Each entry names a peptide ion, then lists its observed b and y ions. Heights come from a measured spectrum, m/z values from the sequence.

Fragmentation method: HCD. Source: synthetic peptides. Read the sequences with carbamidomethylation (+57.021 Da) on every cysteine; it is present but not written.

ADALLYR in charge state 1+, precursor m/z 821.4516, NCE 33
1) 175.119,2300 = y1
2) 187.071,200 = b2
3) 258.108,2400 = b3
4) 338.182,500 = y2
5) 371.193,2400 = b4
6) 451.266,300 = y3
7) 484.277,1000 = b5
8) 564.350,300 = y4
9) 635.388,9999 = y5
10) 647.340,200 = b6

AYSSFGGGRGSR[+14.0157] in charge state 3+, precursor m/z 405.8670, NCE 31
1) 189.135,500 = y1
2) 235.108,600 = b2
3) 302.170,200 = y6^2
4) 330.680,800 = y7^2
5) 333.188,200 = y3
6) 404.215,1400 = y8^2
7) 447.731,1899 = y9^2
8) 491.247,9999 = y10^2
9) 572.778,1400 = y11^2

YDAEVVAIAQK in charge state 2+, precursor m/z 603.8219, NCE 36
1) 147.113,1300 = y1
2) 275.171,1999 = y2
3) 279.098,9999 = b2
4) 346.208,5600 = y3
5) 350.135,3300 = b3
6) 459.293,2600 = y4
7) 479.177,1300 = b4
8) 530.330,3999 = y5
9) 578.246,300 = b5
10) 629.398,4299 = y6
11) 728.466,3000 = y7
12) 857.509,1100 = y8
13) 928.546,1700 = y9
14) 1043.573,1000 = y10

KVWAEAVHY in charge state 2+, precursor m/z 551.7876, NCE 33
1) 182.081,595 = y1
2) 228.171,1429 = b2
3) 319.140,9999 = y2
4) 414.250,595 = b3
5) 418.208,1190 = y3
6) 461.251,953 = b8^2
7) 485.287,238 = b4
8) 489.246,953 = y4
9) 614.330,357 = b5
10) 618.288,1190 = y5
11) 685.367,953 = b6
12) 689.325,2619 = y6
13) 784.435,2976 = b7
14) 875.405,6784 = y7
15) 921.494,119 = b8
16) 974.473,1786 = y8

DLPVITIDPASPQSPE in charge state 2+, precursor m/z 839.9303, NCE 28
1) 148.060,200 = y1
2) 229.118,300 = b2
3) 245.113,9999 = y2
4) 326.171,1700 = b3
5) 332.145,2600 = y3
6) 425.239,3200 = b4
7) 538.324,1999 = b5
8) 557.257,5800 = y5
9) 639.371,2700 = b6
10) 644.289,1400 = y6
11) 752.455,600 = b7
12) 812.378,2900 = y8
13) 867.482,700 = b8
14) 927.405,1700 = y9
15) 1035.572,200 = b10
16) 1040.490,300 = y10
17) 1122.604,800 = b11
18) 1141.537,800 = y11
19) 1254.621,400 = y12
20) 1347.715,100 = b13
21) 1434.747,500 = b14

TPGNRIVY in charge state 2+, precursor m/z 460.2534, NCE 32
1) 182.081,2700 = y1
2) 199.108,1000 = b2
3) 256.129,100 = b3
4) 263.640,500 = b5^2
5) 281.150,900 = y2
6) 320.182,1000 = b6^2
7) 369.716,600 = b7^2
8) 409.730,9999 = y7^2
9) 526.273,900 = b5
10) 550.335,200 = y4
11) 639.357,1200 = b6
12) 664.378,1300 = y5
13) 721.399,9999 = y6
14) 738.426,800 = b7
15) 818.452,3899 = y7